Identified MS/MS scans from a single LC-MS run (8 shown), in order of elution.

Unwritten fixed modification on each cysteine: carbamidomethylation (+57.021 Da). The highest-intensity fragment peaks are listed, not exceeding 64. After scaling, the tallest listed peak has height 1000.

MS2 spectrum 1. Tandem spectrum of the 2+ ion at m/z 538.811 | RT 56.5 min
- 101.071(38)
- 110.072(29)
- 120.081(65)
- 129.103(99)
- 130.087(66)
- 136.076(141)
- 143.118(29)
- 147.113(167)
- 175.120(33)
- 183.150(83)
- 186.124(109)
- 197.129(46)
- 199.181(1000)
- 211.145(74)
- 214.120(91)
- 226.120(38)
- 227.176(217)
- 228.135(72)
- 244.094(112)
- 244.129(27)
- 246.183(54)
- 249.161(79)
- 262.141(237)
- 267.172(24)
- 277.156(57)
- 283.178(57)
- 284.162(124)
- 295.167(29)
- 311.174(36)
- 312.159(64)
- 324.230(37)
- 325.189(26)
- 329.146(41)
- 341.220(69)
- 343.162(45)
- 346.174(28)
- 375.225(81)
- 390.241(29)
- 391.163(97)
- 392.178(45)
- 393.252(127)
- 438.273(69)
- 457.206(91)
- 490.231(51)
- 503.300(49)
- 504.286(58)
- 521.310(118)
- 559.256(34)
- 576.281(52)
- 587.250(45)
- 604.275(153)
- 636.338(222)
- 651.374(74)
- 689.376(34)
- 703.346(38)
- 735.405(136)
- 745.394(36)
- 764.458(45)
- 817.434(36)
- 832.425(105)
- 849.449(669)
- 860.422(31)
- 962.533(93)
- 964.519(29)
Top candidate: LINVDQFVK at M+1
How sure: firm, 99%
Calculated monoisotopic mass: 1074.6073 Da
Stretches of unproven order: none
Matched peaks:
- 101.071(38) [imm(Q)]
- 110.072(29) [none]
- 120.081(65) [imm(F)]
- 129.103(99) [y1-H2O]
- 130.087(66) [y1-NH3]
- 136.076(141) [none]
- 143.118(29) [none]
- 147.113(167) [y1]
- 175.120(33) [none]
- 183.150(83) [none]
- 186.124(109) [NV-CO internal]
- 197.129(46) [none]
- 199.181(1000) [a2]
- 211.145(74) [none]
- 214.120(91) [NV internal]
- 226.120(38) [none]
- 227.176(217) [b2]
- 228.135(72) [IN internal]
- 244.094(112) [DQ internal]
- 244.129(27) [none]
- 246.183(54) [y2]
- 249.161(79) [none]
- 262.141(237) [none]
- 267.172(24) [none]
- 277.156(57) [none]
- 283.178(57) [none]
- 284.162(124) [none]
- 295.167(29) [none]
- 311.174(36) [none]
- 312.159(64) [none]
- 324.230(37) [none]
- 325.189(26) [none]
- 329.146(41) [NVD internal]
- 341.220(69) [b3]
- 343.162(45) [VDQ internal]
- 346.174(28) [none]
- 375.225(81) [none]
- 390.241(29) [none]
- 391.163(97) [DQF internal]
- 392.178(45) [none]
- 393.252(127) [y3]
- 438.273(69) [none]
- 457.206(91) [NVDQ internal]
- 490.231(51) [VDQF internal]
- 503.300(49) [y4-H2O]
- 504.286(58) [y4-NH3]
- 521.310(118) [y4]
- 559.256(34) [none]
- 576.281(52) [none]
- 587.250(45) [none]
- 604.275(153) [none]
- 636.338(222) [y5]
- 651.374(74) [none]
- 689.376(34) [none]
- 703.346(38) [none]
- 735.405(136) [y6]
- 745.394(36) [none]
- 764.458(45) [none]
- 817.434(36) [none]
- 832.425(105) [y7-NH3]
- 849.449(669) [y7]
- 860.422(31) [none]
- 962.533(93) [y8]
- 964.519(29) [none]

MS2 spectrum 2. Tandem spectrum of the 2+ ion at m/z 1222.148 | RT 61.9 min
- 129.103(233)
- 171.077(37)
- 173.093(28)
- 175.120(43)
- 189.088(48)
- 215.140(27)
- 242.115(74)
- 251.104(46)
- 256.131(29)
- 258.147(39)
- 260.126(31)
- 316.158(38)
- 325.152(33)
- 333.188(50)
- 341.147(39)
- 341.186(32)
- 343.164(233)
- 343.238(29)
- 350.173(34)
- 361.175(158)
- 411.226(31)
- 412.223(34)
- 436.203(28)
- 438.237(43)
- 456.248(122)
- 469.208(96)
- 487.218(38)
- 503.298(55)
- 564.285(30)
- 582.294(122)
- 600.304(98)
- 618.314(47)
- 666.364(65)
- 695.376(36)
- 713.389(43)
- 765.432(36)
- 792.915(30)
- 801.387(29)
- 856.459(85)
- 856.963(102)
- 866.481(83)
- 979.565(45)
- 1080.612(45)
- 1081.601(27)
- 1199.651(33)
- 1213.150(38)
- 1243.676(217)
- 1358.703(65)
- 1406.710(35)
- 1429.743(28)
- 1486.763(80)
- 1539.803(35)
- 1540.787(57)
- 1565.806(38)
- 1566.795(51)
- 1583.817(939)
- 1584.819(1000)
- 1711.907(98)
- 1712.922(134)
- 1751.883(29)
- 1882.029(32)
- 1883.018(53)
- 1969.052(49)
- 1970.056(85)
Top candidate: STATISGLKPGADYTITVYAVTGR at M+1
How sure: firm, 99%
Calculated monoisotopic mass: 2441.2802 Da
Stretches of unproven order: S1-T2, A20-V21, T22-G23
Matched peaks:
- 129.103(233) [none]
- 171.077(37) [b2-H2O]
- 173.093(28) [TA internal]
- 175.120(43) [y1]
- 189.088(48) [b2]
- 215.140(27) [TI internal]
- 242.115(74) [b3-H2O]
- 251.104(46) [none]
- 256.131(29) [none]
- 258.147(39) [ISG internal]
- 260.126(31) [b3]
- 316.158(38) [none]
- 325.152(33) [none]
- 333.188(50) [y3]
- 341.147(39) [PGAD internal]
- 341.186(32) [none]
- 343.164(233) [b4-H2O]
- 343.238(29) [none]
- 350.173(34) [none]
- 361.175(158) [b4]
- 411.226(31) [none]
- 412.223(34) [none]
- 436.203(28) [none]
- 438.237(43) [none]
- 456.248(122) [b5-H2O]
- 469.208(96) [none]
- 487.218(38) [none]
- 503.298(55) [y5]
- 564.285(30) [none]
- 582.294(122) [none]
- 600.304(98) [b7-H2O]
- 618.314(47) [b7]
- 666.364(65) [y6]
- 695.376(36) [none]
- 713.389(43) [b8-H2O]
- 765.432(36) [y7]
- 792.915(30) [none]
- 801.387(29) [none]
- 856.459(85) [y16 2+]
- 856.963(102) [y16 2+ M+1]
- 866.481(83) [y8]
- 979.565(45) [y9]
- 1080.612(45) [y10]
- 1081.601(27) [none]
- 1199.651(33) [none]
- 1213.150(38) [p-NH3 2+]
- 1243.676(217) [y11]
- 1358.703(65) [y12]
- 1406.710(35) [none]
- 1429.743(28) [y13]
- 1486.763(80) [y14]
- 1539.803(35) [none]
- 1540.787(57) [none]
- 1565.806(38) [y15-H2O]
- 1566.795(51) [y15-NH3]
- 1583.817(939) [y15]
- 1584.819(1000) [y15 M+1]
- 1711.907(98) [y16]
- 1712.922(134) [y16 M+1]
- 1751.883(29) [none]
- 1882.029(32) [y18]
- 1883.018(53) [y18 M+1]
- 1969.052(49) [y19]
- 1970.056(85) [y19 M+1]

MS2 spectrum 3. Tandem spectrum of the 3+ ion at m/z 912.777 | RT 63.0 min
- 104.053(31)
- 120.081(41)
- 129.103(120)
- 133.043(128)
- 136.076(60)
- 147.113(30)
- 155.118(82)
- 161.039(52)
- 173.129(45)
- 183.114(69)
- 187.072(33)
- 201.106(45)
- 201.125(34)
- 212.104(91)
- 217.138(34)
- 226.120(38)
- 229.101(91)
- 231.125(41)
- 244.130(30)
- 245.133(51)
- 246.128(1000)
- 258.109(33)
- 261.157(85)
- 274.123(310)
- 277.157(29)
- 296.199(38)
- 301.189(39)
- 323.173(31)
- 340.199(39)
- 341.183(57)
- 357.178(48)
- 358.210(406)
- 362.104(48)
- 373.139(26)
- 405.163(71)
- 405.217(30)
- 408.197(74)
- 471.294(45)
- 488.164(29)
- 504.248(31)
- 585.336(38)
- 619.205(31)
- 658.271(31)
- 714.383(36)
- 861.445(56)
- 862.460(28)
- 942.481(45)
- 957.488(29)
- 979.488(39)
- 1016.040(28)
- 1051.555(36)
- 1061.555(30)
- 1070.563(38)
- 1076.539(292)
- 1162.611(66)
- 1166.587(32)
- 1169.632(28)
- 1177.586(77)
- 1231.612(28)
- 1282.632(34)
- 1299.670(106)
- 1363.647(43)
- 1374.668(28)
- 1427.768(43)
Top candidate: CLMDDAGEVAFVKHTTVFENLPNK at M+1
How sure: firm, 99%
Calculated monoisotopic mass: 2734.3095 Da
Stretches of unproven order: C1-L2, D4-V12, T16-V17
Matched peaks:
- 104.053(31) [imm(M)]
- 120.081(41) [imm(F)]
- 129.103(120) [y1-H2O]
- 133.043(128) [a1]
- 136.076(60) [none]
- 147.113(30) [y1]
- 155.118(82) [none]
- 161.039(52) [none]
- 173.129(45) [TV-CO internal]
- 183.114(69) [TV-H2O internal]
- 187.072(33) [DA internal]
- 201.106(45) [none]
- 201.125(34) [TV internal]
- 212.104(91) [PN internal]
- 217.138(34) [LM-CO internal]
- 226.120(38) [none]
- 229.101(91) [none]
- 231.125(41) [none]
- 244.130(30) [y2-NH3]
- 245.133(51) [LM internal]
- 246.128(1000) [a2]
- 258.109(33) [AGE internal]
- 261.157(85) [y2]
- 274.123(310) [b2]
- 277.157(29) [none]
- 296.199(38) [none]
- 301.189(39) [none]
- 323.173(31) [none]
- 340.199(39) [y3-H2O]
- 341.183(57) [y3-NH3]
- 357.178(48) [ENL internal]
- 358.210(406) [y3]
- 362.104(48) [MDD internal]
- 373.139(26) [DAGE internal]
- 405.163(71) [b3]
- 405.217(30) [none]
- 408.197(74) [none]
- 471.294(45) [y4]
- 488.164(29) [none]
- 504.248(31) [FENL internal]
- 585.336(38) [y5]
- 619.205(31) [none]
- 658.271(31) [none]
- 714.383(36) [y6]
- 861.445(56) [y7]
- 862.460(28) [none]
- 942.481(45) [none]
- 957.488(29) [none]
- 979.488(39) [none]
- 1016.040(28) [none]
- 1051.555(36) [none]
- 1061.555(30) [y9]
- 1070.563(38) [none]
- 1076.539(292) [none]
- 1162.611(66) [y10]
- 1166.587(32) [none]
- 1169.632(28) [none]
- 1177.586(77) [none]
- 1231.612(28) [y22 2+]
- 1282.632(34) [y11-NH3]
- 1299.670(106) [y11]
- 1363.647(43) [none]
- 1374.668(28) [none]
- 1427.768(43) [y12]

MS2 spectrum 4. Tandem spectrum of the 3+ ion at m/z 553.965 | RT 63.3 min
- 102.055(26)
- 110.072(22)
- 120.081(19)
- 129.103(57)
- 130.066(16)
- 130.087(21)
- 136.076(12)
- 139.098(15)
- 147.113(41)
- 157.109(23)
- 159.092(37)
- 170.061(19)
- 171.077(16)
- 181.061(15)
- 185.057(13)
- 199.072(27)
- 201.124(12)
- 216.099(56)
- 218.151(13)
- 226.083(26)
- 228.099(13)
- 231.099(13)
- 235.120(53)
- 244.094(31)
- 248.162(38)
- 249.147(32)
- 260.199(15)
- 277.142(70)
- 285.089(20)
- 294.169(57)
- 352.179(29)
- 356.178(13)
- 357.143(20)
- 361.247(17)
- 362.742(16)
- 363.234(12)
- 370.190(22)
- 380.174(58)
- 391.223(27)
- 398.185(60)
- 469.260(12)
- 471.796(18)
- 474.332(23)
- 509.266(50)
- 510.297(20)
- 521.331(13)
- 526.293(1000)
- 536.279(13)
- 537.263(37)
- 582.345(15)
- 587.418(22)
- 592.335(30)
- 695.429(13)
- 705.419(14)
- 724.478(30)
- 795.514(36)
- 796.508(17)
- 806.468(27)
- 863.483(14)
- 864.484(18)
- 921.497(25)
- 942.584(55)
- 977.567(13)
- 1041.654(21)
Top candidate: NESGTEVFAHLLLTK at M+1
How sure: firm, 99%
Calculated monoisotopic mass: 1657.8675 Da
Stretches of unproven order: N1-E2, S3-E6
Matched peaks:
- 102.055(26) [imm(E)]
- 110.072(22) [imm(H)]
- 120.081(19) [imm(F)]
- 129.103(57) [y1-H2O]
- 130.066(16) [none]
- 130.087(21) [y1-NH3]
- 136.076(12) [none]
- 139.098(15) [none]
- 147.113(41) [y1]
- 157.109(23) [none]
- 159.092(37) [none]
- 170.061(19) [none]
- 171.077(16) [none]
- 181.061(15) [none]
- 185.057(13) [none]
- 199.072(27) [none]
- 201.124(12) [none]
- 216.099(56) [a2]
- 218.151(13) [none]
- 226.083(26) [b2-H2O]
- 228.099(13) [none]
- 231.099(13) [none]
- 235.120(53) [none]
- 244.094(31) [b2]
- 248.162(38) [y2]
- 249.147(32) [none]
- 260.199(15) [none]
- 277.142(70) [none]
- 285.089(20) [none]
- 294.169(57) [none]
- 352.179(29) [none]
- 356.178(13) [none]
- 357.143(20) [none]
- 361.247(17) [y3]
- 362.742(16) [y6 2+]
- 363.234(12) [none]
- 370.190(22) [none]
- 380.174(58) [none]
- 391.223(27) [none]
- 398.185(60) [none]
- 469.260(12) [none]
- 471.796(18) [y8 2+]
- 474.332(23) [y4]
- 509.266(50) [none]
- 510.297(20) [none]
- 521.331(13) [y9 2+]
- 526.293(1000) [none]
- 536.279(13) [none]
- 537.263(37) [none]
- 582.345(15) [none]
- 587.418(22) [y5]
- 592.335(30) [none]
- 695.429(13) [none]
- 705.419(14) [none]
- 724.478(30) [y6]
- 795.514(36) [y7]
- 796.508(17) [none]
- 806.468(27) [none]
- 863.483(14) [none]
- 864.484(18) [none]
- 921.497(25) [none]
- 942.584(55) [y8]
- 977.567(13) [none]
- 1041.654(21) [y9]

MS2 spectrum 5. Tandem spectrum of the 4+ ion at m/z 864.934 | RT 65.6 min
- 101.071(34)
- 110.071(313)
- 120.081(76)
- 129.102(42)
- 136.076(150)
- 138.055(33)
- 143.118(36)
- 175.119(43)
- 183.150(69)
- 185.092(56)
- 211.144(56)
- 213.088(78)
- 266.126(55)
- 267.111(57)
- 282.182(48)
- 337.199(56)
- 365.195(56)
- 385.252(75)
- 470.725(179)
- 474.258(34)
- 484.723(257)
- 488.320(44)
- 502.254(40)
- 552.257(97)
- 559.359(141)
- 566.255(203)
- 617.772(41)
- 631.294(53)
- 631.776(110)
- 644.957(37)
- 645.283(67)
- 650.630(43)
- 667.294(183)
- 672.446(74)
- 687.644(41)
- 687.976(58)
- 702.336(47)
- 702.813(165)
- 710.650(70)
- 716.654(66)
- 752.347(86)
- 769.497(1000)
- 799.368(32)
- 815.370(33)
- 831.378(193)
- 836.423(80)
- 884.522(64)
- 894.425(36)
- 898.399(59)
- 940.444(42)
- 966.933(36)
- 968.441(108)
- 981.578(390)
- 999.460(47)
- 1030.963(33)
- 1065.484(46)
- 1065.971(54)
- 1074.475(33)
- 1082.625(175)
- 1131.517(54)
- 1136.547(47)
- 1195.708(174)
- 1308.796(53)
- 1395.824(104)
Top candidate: VAGHHEAEHYMAAVYEHQSILTPDPLALLSR at M+1
How sure: firm, 99%
Calculated monoisotopic mass: 3454.7092 Da
Stretches of unproven order: V1-H4, Y15-E16, L28-S30
Matched peaks:
- 101.071(34) [imm(Q)]
- 110.071(313) [imm(H)]
- 120.081(76) [none]
- 129.102(42) [none]
- 136.076(150) [imm(Y)]
- 138.055(33) [none]
- 143.118(36) [a2]
- 175.119(43) [y1]
- 183.150(69) [PL-CO internal]
- 185.092(56) [PD-CO internal]
- 211.144(56) [PL internal]
- 213.088(78) [PD internal]
- 266.126(55) [HQ internal]
- 267.111(57) [HE internal]
- 282.182(48) [PLA internal]
- 337.199(56) [a4]
- 365.195(56) [b4]
- 385.252(75) [y7 2+]
- 470.725(179) [none]
- 474.258(34) [a5]
- 484.723(257) [b9 2+]
- 488.320(44) [y4]
- 502.254(40) [b5]
- 552.257(97) [none]
- 559.359(141) [y5]
- 566.255(203) [b10 2+]
- 617.772(41) [none]
- 631.294(53) [b6]
- 631.776(110) [b11 2+]
- 644.957(37) [b17 3+]
- 645.283(67) [none]
- 650.630(43) [none]
- 667.294(183) [b12 2+]
- 672.446(74) [y6]
- 687.644(41) [b18 3+]
- 687.976(58) [b18 3+ M+1]
- 702.336(47) [b7]
- 702.813(165) [b13 2+]
- 710.650(70) [none]
- 716.654(66) [b19 3+]
- 752.347(86) [b14 2+]
- 769.497(1000) [y7]
- 799.368(32) [none]
- 815.370(33) [none]
- 831.378(193) [b8]
- 836.423(80) [none]
- 884.522(64) [y8]
- 894.425(36) [none]
- 898.399(59) [b16 2+]
- 940.444(42) [a9]
- 966.933(36) [b17 2+]
- 968.441(108) [b9]
- 981.578(390) [y9]
- 999.460(47) [none]
- 1030.963(33) [b18 2+]
- 1065.484(46) [none]
- 1065.971(54) [b19-NH3 2+]
- 1074.475(33) [b19 2+]
- 1082.625(175) [y10]
- 1131.517(54) [none]
- 1136.547(47) [none]
- 1195.708(174) [y11]
- 1308.796(53) [y12]
- 1395.824(104) [y13]

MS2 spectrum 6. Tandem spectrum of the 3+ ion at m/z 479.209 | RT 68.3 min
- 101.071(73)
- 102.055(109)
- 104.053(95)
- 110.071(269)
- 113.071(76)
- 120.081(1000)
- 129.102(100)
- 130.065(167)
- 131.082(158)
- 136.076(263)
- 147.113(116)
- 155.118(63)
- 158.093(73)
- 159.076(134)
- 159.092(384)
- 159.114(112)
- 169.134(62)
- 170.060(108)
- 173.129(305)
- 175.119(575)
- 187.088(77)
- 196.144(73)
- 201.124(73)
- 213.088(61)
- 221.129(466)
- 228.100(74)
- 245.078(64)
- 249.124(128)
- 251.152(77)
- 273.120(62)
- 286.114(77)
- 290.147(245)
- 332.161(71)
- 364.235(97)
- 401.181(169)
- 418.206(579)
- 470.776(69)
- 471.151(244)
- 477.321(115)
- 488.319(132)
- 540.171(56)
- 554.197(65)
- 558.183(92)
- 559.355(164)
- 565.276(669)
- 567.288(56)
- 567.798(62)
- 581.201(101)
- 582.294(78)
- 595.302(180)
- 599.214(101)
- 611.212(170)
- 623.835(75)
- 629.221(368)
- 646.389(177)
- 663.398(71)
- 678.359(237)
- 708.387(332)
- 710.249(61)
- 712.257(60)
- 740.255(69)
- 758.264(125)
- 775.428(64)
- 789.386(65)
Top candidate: ASSIMDELFQDR with an aluminium ion in place of three protons (+23.958 Da) (unlocalised)
How sure: good, 90%
Matched peaks:
- 101.071(73) [imm(Q)]
- 102.055(109) [imm(E)]
- 104.053(95) [imm(M)]
- 110.071(269) [none]
- 113.071(76) [none]
- 120.081(1000) [imm(F)]
- 129.102(100) [none]
- 130.065(167) [none]
- 131.082(158) [a2]
- 136.076(263) [none]
- 147.113(116) [none]
- 155.118(63) [none]
- 158.093(73) [y1-NH3]
- 159.076(134) [b2]
- 159.092(384) [none]
- 159.114(112) [none]
- 169.134(62) [none]
- 170.060(108) [none]
- 173.129(305) [SI-CO internal]
- 175.119(575) [y1]
- 187.088(77) [none]
- 196.144(73) [none]
- 201.124(73) [SI internal]
- 213.088(61) [none]
- 221.129(466) [none]
- 228.100(74) [b3-H2O]
- 245.078(64) [none]
- 249.124(128) [none]
- 251.152(77) [none]
- 273.120(62) [y2-NH3]
- 286.114(77) [none]
- 290.147(245) [y2]
- 332.161(71) [none]
- 364.235(97) [none]
- 401.181(169) [y3-NH3]
- 418.206(579) [y3]
- 470.776(69) [none]
- 471.151(244) [SIMD(+23.96) internal]
- 477.321(115) [none]
- 488.319(132) [none]
- 540.171(56) [none]
- 554.197(65) [none]
- 558.183(92) [none]
- 559.355(164) [none]
- 565.276(669) [y4]
- 567.288(56) [none]
- 567.798(62) [none]
- 581.201(101) [none]
- 582.294(78) [none]
- 595.302(180) [none]
- 599.214(101) [none]
- 611.212(170) [b6-H2O]
- 623.835(75) [none]
- 629.221(368) [b6]
- 646.389(177) [none]
- 663.398(71) [none]
- 678.359(237) [y5]
- 708.387(332) [none]
- 710.249(61) [none]
- 712.257(60) [none]
- 740.255(69) [b7-H2O]
- 758.264(125) [b7]
- 775.428(64) [none]
- 789.386(65) [y6-H2O]

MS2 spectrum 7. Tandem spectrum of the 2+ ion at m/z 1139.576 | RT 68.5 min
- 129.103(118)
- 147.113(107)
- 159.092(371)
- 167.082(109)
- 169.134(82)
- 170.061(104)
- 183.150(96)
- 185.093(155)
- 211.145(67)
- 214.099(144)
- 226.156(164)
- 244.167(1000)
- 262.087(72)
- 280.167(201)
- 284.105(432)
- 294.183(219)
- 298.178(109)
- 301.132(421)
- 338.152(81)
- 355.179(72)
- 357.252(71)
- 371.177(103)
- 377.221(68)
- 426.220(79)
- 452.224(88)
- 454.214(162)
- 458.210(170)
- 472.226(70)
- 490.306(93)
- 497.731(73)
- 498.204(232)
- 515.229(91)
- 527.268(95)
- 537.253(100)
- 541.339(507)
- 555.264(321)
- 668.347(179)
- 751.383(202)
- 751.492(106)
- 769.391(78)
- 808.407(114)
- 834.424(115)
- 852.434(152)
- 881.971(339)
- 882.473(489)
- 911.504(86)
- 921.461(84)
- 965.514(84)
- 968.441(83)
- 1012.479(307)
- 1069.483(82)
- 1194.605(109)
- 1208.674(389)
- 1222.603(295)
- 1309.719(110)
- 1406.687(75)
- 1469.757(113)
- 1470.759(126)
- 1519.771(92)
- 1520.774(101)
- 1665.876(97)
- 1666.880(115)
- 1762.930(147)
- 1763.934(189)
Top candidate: WNVDPPVCTPVTCPLPSIPK at M+1
How sure: firm, 99%
Calculated monoisotopic mass: 2276.1333 Da
Stretches of unproven order: W1-N2, V3-D4, P6-V7, P10-T12, C13-L15, P16-S17
Matched peaks:
- 129.103(118) [y1-H2O]
- 147.113(107) [y1]
- 159.092(371) [imm(W)]
- 167.082(109) [PS-H2O internal]
- 169.134(82) [none]
- 170.061(104) [none]
- 183.150(96) [PL-CO internal]
- 185.093(155) [PS internal]
- 211.145(67) [PL internal]
- 214.099(144) [none]
- 226.156(164) [y2-H2O]
- 244.167(1000) [y2]
- 262.087(72) [CT internal]
- 280.167(201) [TPV-H2O internal]
- 284.105(432) [b2-NH3]
- 294.183(219) [PPV internal]
- 298.178(109) [TPV internal]
- 301.132(421) [b2]
- 338.152(81) [none]
- 355.179(72) [none]
- 357.252(71) [y3]
- 371.177(103) [CPL internal]
- 377.221(68) [none]
- 426.220(79) [none]
- 452.224(88) [none]
- 454.214(162) [PPVC internal]
- 458.210(170) [PVCT internal]
- 472.226(70) [TCPL internal]
- 490.306(93) [none]
- 497.731(73) [none]
- 498.204(232) [b4-NH3]
- 515.229(91) [b4]
- 527.268(95) [none]
- 537.253(100) [none]
- 541.339(507) [y5]
- 555.264(321) [PPVCT internal]
- 668.347(179) [PVTCPL internal]
- 751.383(202) [none]
- 751.492(106) [none]
- 769.391(78) [none]
- 808.407(114) [b7]
- 834.424(115) [none]
- 852.434(152) [none]
- 881.971(339) [y16 2+]
- 882.473(489) [y16 2+ M+1]
- 911.504(86) [y8]
- 921.461(84) [none]
- 965.514(84) [none]
- 968.441(83) [b8]
- 1012.479(307) [none]
- 1069.483(82) [b9]
- 1194.605(109) [none]
- 1208.674(389) [y11]
- 1222.603(295) [none]
- 1309.719(110) [y12]
- 1406.687(75) [none]
- 1469.757(113) [y13]
- 1470.759(126) [y13 M+1]
- 1519.771(92) [none]
- 1520.774(101) [none]
- 1665.876(97) [y15]
- 1666.880(115) [y15 M+1]
- 1762.930(147) [y16]
- 1763.934(189) [y16 M+1]

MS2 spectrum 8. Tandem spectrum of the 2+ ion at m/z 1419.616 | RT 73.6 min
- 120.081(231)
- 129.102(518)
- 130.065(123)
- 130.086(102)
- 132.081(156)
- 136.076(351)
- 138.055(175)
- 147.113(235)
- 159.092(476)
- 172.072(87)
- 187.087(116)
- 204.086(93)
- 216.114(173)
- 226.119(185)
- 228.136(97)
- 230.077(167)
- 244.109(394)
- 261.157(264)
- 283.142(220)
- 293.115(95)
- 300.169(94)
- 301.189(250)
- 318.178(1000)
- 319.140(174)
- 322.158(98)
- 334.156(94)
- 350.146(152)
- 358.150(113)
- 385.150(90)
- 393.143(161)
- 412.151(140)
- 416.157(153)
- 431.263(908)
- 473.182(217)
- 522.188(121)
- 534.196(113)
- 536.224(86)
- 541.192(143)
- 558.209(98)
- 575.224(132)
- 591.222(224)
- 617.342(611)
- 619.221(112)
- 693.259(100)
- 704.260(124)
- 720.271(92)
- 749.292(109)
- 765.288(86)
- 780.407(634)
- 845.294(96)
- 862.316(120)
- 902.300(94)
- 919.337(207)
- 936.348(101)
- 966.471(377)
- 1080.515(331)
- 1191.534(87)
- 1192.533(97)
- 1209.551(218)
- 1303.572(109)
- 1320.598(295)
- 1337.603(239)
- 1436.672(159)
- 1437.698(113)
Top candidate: GWNDYENGFGNFVQENGEYWLGNK at M+1
How sure: firm, 98%
Calculated monoisotopic mass: 2836.2154 Da
Stretches of unproven order: G1-W2, Y5-E6, N7-G8, F9-F12, G17-E18
Matched peaks:
- 120.081(231) [imm(F)]
- 129.102(518) [y1-H2O]
- 130.065(123) [none]
- 130.086(102) [y1-NH3]
- 132.081(156) [none]
- 136.076(351) [imm(Y)]
- 138.055(175) [none]
- 147.113(235) [y1]
- 159.092(476) [imm(W)]
- 172.072(87) [NG internal]
- 187.087(116) [none]
- 204.086(93) [none]
- 216.114(173) [a2]
- 226.119(185) [none]
- 228.136(97) [VQ internal]
- 230.077(167) [ND internal]
- 244.109(394) [b2]
- 261.157(264) [y2]
- 283.142(220) [none]
- 293.115(95) [YE internal]
- 300.169(94) [y3-H2O]
- 301.189(250) [none]
- 318.178(1000) [y3]
- 319.140(174) [NGF internal]
- 322.158(98) [none]
- 334.156(94) [none]
- 350.146(152) [none]
- 358.150(113) [b3]
- 385.150(90) [none]
- 393.143(161) [NDY internal]
- 412.151(140) [none]
- 416.157(153) [WND internal]
- 431.263(908) [y4]
- 473.182(217) [b4]
- 522.188(121) [NDYE internal]
- 534.196(113) [none]
- 536.224(86) [none]
- 541.192(143) [none]
- 558.209(98) [none]
- 575.224(132) [none]
- 591.222(224) [none]
- 617.342(611) [y5]
- 619.221(112) [b5-NH3]
- 693.259(100) [none]
- 704.260(124) [none]
- 720.271(92) [none]
- 749.292(109) [none]
- 765.288(86) [b6]
- 780.407(634) [y6]
- 845.294(96) [none]
- 862.316(120) [none]
- 902.300(94) [none]
- 919.337(207) [b8-NH3]
- 936.348(101) [b8]
- 966.471(377) [y8]
- 1080.515(331) [y9]
- 1191.534(87) [y10-H2O]
- 1192.533(97) [y10-NH3]
- 1209.551(218) [y10]
- 1303.572(109) [none]
- 1320.598(295) [y11-NH3]
- 1337.603(239) [y11]
- 1436.672(159) [y12]
- 1437.698(113) [none]

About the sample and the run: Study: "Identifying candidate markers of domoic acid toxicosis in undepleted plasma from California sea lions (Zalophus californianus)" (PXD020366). Sample source (organism): Zalophus californianus. Experimental condition: material: plasma, undepleted. The digest was prepared with trypsin. Note that the instrument was Orbitrap Fusion Lumos.